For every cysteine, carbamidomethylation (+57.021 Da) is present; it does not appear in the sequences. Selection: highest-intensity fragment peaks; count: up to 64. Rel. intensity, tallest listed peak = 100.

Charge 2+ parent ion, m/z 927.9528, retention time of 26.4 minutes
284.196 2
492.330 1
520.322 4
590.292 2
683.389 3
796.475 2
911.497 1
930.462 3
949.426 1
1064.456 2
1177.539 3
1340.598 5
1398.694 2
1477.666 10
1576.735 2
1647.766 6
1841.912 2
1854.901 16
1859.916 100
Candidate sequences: no reliable match
Observed mass: 1853.891 Da

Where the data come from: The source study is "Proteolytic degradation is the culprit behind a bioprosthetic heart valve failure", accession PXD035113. The sample comes from Homo sapiens. Enzyme used for proteolysis: trypsin. Instrument of acquisition: maXis.